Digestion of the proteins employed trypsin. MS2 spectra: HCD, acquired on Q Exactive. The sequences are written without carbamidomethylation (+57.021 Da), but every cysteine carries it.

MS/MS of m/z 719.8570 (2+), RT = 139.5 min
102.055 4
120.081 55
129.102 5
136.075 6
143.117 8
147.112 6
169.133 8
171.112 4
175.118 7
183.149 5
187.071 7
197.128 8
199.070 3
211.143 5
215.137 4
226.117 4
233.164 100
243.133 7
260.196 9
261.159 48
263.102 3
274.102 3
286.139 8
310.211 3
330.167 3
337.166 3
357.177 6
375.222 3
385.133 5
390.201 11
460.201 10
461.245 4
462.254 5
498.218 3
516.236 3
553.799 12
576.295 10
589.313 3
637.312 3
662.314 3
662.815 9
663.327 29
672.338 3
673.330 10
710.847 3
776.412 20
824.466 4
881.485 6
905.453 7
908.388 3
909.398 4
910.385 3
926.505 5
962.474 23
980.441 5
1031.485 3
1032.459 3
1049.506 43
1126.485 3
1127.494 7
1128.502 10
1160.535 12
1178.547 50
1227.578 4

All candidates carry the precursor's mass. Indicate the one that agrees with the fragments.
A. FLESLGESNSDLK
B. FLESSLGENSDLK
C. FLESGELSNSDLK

Pick C, FLESGELSNSDLK.

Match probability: 99%
Annotated peaks: 102.06 is imm(E), 120.08 is imm(F), 129.10 is y1-H2O, 147.11 is y1, 187.07 is int. GE, 215.14 is int. LE-CO, 233.16 is a2, 243.13 is int. LE, 260.20 is y2, 261.16 is b2, 274.10 is int. ESG, 330.17 is int. LES, 375.22 is y3, 390.20 is b3, 462.25 is y4, 576.30 is y5, 637.31 is y12-H2O(2+), 663.33 is y6, 710.85 is p-H2O(2+), 776.41 is y7, 905.45 is y8, 962.47 is y9, 1049.51 is y10, 1160.54 is y11-H2O, 1178.55 is y11